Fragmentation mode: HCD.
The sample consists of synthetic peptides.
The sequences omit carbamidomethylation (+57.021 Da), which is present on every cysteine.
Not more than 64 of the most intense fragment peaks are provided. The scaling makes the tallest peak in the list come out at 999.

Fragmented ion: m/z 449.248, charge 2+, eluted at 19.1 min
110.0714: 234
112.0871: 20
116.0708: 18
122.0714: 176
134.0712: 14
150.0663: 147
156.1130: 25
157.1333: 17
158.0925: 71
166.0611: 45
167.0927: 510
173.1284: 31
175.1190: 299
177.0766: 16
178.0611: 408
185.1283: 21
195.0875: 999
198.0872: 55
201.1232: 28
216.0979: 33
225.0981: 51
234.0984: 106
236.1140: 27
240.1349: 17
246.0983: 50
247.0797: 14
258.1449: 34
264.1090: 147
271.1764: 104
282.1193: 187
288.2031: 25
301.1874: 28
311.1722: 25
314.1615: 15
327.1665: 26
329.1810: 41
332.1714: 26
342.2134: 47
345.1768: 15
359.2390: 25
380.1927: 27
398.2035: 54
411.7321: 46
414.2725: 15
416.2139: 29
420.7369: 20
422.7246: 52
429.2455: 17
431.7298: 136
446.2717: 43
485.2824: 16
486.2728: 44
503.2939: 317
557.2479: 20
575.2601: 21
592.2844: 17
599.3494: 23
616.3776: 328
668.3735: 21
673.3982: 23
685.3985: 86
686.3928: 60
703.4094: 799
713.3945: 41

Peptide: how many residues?
Residues: 9.

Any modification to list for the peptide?
Negative.

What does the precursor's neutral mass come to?
Evaluating 2 × (m/z − 1.00728) gives 896.481 Da.

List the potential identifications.
GHSLGSALR (prob. 99%)

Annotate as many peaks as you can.
195.0875 [b2], 703.4094 [y7], 167.0927 [a2], 616.3776 [y6], 503.2939 [y5], 175.1190 [y1], 110.0714 [immonium H], 282.1193 [b3], 264.1090 [b3-H2O], 271.1764 [y2-NH3], 685.3985 [y7-H2O], 158.0925 [y1-NH3], 198.0872 [internal GSA-H2O], 225.0981 [internal HS], 342.2134 [y3-NH3], 411.7321 [y8-H2O++], 446.2717 [y4], 329.1810 [internal LGSA], 258.1449 [internal SLG], 216.0979 [internal GSA], 173.1284 [internal SL-CO], 201.1232 [internal SL], 359.2390 [y3], 288.2031 [y2], 599.3494 [y6-NH3], 185.1283 [internal AL], 112.0871 [immonium R-NH3], 420.7369 [y8++], 157.1333 [internal AL-CO], 429.2455 [y4-NH3], 592.2844 [b7-H2O], 240.1349 [internal SLG-H2O], 485.2824 [y5-H2O], 177.0766 [b2-H2O], 345.1768 [internal SLGS]